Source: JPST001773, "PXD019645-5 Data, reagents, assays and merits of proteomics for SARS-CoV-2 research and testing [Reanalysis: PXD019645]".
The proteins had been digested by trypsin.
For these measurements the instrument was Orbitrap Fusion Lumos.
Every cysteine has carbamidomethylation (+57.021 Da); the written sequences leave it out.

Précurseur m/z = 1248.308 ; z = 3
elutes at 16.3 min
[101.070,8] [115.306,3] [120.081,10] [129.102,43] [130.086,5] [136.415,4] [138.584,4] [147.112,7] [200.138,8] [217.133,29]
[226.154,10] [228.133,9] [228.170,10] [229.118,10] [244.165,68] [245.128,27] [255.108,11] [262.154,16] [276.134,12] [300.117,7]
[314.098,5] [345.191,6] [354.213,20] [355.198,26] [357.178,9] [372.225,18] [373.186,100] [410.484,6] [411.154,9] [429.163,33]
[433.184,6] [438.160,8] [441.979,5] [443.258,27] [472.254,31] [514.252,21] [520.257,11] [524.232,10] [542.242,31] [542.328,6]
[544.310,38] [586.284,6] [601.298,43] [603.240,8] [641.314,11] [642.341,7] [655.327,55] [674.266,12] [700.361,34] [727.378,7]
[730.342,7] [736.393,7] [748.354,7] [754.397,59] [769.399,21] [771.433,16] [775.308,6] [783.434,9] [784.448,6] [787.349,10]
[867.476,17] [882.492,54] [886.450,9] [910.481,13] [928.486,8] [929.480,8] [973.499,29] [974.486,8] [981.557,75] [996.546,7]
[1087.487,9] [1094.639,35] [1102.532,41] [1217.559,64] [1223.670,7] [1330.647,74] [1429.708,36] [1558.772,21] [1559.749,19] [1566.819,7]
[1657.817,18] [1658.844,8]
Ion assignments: 147.112 [y1], 244.165 [y2], 372.225 [y3], 443.258 [y4], 544.310 [y5], 771.433 [y7], 886.450 [y8], 973.499 [y9], 1102.532 [y10], 1217.559 [y11], 1330.647 [y12], 1429.708 [y13], 1558.772 [y14], 1657.817 [y15], 228.170 [b2], 769.399 [b7], 882.492 [b8], 981.557 [b9], 1094.639 [b10], 1223.670 [b11], 1566.819 [b15], 129.102 [y1-H2O], 130.086 [y1-NH3], 226.154 [y2-H2O], 354.213 [y3-H2O], 355.198 [y3-NH3], 754.397 [y7-NH3], 200.138 [int(QV-CO)], 217.133 [int(FP-CO)], 228.133 [int(QV)], 229.118 [int(VE)], 245.128 [int(FP)], 276.134 [int(FQ)], 300.117 [int(PDS)], 357.178 [int(IEN)], 373.186 [int(PFQ)], 472.254 [int(PFQV)], 520.257 [int(FPFQ)], 542.242 [int(PDSEI)], 601.298 [int(PFQVE)], 655.327 [int(PDSEIL)], 700.361 [int(PFQVEV)], 101.070 [immonium Q], 120.081 [immonium F]
Hits: {"VKPDSEILVIENGTAFPFQVEVLDESDNITAQPK": "secure"}
Modifications: none
Monoisotopic mass: 3741.8989 Da
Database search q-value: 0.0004
Precursor neutral mass: 3741.902 Da
Residues the ladder does not order: V1-K2, P3-I7, N12-A15, F16-Q19, N28-I29